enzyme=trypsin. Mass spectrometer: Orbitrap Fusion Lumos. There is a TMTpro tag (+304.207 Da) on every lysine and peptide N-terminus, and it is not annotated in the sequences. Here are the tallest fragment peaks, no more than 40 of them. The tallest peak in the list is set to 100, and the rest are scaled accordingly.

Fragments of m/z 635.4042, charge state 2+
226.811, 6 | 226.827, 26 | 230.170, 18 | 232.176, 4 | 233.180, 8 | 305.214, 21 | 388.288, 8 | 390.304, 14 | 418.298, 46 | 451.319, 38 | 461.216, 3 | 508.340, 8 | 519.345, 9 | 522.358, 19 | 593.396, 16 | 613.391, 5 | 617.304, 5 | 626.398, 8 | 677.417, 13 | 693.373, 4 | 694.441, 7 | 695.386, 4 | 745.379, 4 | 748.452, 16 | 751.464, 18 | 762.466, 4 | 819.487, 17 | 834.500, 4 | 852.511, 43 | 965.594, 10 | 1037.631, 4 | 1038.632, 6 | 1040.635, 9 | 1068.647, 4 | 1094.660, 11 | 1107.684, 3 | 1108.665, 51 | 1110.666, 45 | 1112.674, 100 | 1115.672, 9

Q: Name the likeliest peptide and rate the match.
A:
- ITGTAAK: confident, 99%

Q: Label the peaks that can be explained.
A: 451.319 y1; 522.358 y2; 593.396 y3; 694.441 y4; 751.464 y5; 852.511 y6; 418.298 b1; 519.345 b2; 677.417 b4; 748.452 b5; 819.487 b6; 834.500 y6-H2O; 390.304 a1; 626.398 parent-H2O^2+; 305.214 tag ion

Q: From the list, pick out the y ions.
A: y1, y2, y3, y4, y5 and y6.

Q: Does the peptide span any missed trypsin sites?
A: No missed cleavages.